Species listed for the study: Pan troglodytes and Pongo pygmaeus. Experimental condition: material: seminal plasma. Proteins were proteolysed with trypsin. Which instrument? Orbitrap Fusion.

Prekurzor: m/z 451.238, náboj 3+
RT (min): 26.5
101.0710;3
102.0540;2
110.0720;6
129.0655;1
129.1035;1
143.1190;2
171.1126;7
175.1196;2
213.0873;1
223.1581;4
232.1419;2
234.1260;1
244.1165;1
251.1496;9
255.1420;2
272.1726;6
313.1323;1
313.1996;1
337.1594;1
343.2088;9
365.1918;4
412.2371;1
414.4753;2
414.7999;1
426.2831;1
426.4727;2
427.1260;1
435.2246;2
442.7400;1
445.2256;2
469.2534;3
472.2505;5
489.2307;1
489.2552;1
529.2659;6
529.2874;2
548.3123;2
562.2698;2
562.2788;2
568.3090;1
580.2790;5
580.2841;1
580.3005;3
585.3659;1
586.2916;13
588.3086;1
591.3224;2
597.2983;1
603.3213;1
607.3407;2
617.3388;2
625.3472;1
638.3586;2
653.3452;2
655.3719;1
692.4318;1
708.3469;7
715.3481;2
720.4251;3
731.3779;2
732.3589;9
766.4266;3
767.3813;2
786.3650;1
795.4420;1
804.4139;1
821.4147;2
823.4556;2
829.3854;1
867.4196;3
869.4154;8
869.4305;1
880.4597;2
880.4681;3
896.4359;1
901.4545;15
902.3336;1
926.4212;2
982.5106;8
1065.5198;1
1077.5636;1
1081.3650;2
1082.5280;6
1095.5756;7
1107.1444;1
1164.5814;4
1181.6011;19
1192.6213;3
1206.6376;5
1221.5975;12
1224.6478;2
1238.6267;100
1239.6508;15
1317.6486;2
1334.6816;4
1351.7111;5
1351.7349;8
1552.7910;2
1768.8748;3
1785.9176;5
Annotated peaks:
| m/z | ion |
|---|---|
| 175.1196 | y1 |
| 272.1726 | y2 |
| 343.2088 | y3 |
| 472.2505 | y4 |
| 529.2659 | y5 |
| 586.2916 | y6 |
| 829.3854 | y8 |
| 926.4212 | y9 |
| 1082.5280 | y10 |
| 1181.6011 | y11 |
| 1238.6267 | y12 |
| 171.1126 | b2 |
| 426.2831 | b4 |
| 638.3586 | b6 |
| 766.4266 | b7 |
| 823.4556 | b8 |
| 880.4597 | b9 |
| 255.1420 | y2-NH3 |
| 1065.5198 | y10-NH3 |
| 1164.5814 | y11-NH3 |
| 1221.5975 | y12-NH3 |
| 580.3005 | b12-H2O++ |
| 143.1190 | a2 |
| 795.4420 | a8 |
| 1351.7111 | parent |
| 213.0873 | int. PS(+27.99) |
| 313.1996 | int. GVR |
| 101.0710 | immonium Q |
| 102.0540 | immonium E |
Possible identities: {"LGVRPS(+27.99)QGGEAPR": 0.90}
Formula: C56H94N20O19 | Monoisotopic mass: 1350.7004 Da | Bond coverage: 12 of 12 | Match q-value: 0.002 | Observed mass: 1350.692 Da